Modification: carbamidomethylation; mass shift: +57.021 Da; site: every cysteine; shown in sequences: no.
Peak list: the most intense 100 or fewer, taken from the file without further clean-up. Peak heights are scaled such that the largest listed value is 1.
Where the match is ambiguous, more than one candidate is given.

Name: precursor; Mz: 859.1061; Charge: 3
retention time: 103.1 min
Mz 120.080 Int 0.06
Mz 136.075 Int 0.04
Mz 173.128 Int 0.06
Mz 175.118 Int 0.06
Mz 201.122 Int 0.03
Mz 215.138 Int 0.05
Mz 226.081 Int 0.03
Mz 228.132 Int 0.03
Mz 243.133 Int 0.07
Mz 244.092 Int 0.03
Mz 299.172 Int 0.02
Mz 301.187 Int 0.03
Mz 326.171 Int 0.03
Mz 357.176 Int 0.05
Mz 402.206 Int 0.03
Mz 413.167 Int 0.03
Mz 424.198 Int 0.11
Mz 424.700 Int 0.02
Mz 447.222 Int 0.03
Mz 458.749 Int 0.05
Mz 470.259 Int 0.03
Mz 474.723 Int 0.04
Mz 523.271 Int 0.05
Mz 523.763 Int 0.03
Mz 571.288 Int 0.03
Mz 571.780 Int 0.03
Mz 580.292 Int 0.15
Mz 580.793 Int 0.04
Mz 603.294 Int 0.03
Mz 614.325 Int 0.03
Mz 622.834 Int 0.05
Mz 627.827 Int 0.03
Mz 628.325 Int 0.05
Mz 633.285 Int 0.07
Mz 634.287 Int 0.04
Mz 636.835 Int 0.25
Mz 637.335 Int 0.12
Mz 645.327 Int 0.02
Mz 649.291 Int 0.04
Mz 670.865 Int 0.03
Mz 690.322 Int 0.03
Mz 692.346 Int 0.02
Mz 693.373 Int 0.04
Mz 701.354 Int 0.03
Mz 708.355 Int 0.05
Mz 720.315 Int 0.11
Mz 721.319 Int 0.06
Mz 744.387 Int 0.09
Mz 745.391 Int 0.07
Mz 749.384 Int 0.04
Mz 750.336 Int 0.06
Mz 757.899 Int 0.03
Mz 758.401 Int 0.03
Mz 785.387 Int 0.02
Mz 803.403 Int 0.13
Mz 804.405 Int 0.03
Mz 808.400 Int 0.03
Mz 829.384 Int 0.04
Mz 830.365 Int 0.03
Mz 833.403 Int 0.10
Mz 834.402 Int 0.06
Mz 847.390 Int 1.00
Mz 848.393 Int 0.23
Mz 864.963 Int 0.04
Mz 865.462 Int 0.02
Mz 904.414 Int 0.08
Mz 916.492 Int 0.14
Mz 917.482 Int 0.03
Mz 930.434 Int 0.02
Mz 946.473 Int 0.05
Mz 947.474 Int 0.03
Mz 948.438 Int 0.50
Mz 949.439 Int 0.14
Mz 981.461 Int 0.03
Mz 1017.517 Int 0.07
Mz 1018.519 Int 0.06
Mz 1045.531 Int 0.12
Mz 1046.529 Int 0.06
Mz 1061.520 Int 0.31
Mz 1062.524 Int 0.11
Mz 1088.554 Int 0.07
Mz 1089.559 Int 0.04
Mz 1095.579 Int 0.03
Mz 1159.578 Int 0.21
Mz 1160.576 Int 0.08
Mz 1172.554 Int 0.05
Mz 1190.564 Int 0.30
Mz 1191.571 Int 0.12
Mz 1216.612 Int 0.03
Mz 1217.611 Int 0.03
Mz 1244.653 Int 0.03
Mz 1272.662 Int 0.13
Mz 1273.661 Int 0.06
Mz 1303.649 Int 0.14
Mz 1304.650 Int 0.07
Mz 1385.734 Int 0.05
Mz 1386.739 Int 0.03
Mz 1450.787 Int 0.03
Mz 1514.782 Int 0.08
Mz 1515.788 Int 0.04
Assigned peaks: 173.128 internal LS-CO, 175.118 y1, 201.122 internal LS, 215.138 internal IT, 226.081 internal EN-H2O, 228.132 internal NL, 243.133 internal IE, 244.092 internal EN, 357.176 internal IEN, 402.206 b7++, 424.198 y8++, 424.700 y8++ iso1, 458.749 b8++, 470.259 internal LIEN, 474.723 y9++, 523.271 b9++, 571.288 b10-H2O++, 571.780 b10-NH3++, 580.292 b10++, 580.793 b10++ iso1, 603.294 b5, 627.827 b11-H2O++, 628.325 b11-NH3++, 636.835 b11++, 637.335 b11++ iso1, 649.291 y6, 690.322 b6, 693.373 b12++, 749.384 b13-NH3++, 750.336 y7, 757.899 b13++, 758.401 b13++ iso1, 803.403 b7, 804.405 b7 iso1, 829.384 y8-H2O, 830.365 y8-NH3, 847.390 y8, 848.393 y8 iso1, 864.963 b15++, 865.462 b15++ iso1, 916.492 b8, 930.434 y9-H2O, 948.438 y9, 949.439 y9 iso1, 1045.531 b9, 1046.529 b9 iso1, 1061.520 y10, 1062.524 y10 iso1, 1095.579 b10-CH4SO, 1159.578 b10, 1160.576 b10 iso1, 1172.554 y11-H2O, 1190.564 y11, 1191.571 y11 iso1, 1272.662 b11, 1273.661 b11 iso1, 1303.649 y12, 1304.650 y12 iso1, 1385.734 b12, 1386.739 b12 iso1, 1450.787 b13-CH4SO, 1514.782 b13, 1515.788 b13 iso1
Putative peptide: GREM(+15.99)LSLIENLLEITPTTNSGDR (firm, 99%)
Modifications: oxidation on M4
Molecular formula: C107H183N31O40S
Matched intensity: 78%
Protein: 7-hydroxymethyl chlorophyll a reductase, chloroplastic (KIW84_063495, A0A9D4W7U2)
Residues: 333-355
Organism: Pisum sativum
Residues the ladder does not order: G1-L5, T18-D22

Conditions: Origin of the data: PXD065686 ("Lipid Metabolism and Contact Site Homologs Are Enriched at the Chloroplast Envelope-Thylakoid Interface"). Origin (species): Lathyrus oleraceus. Conditions of this sample: material: chloroplast membrane fraction; extract: sucrose gradient membrane fraction, in-gel tryptic digest. The protein sample was treated with trypsin for digestion. Instrument used: Orbitrap Eclipse.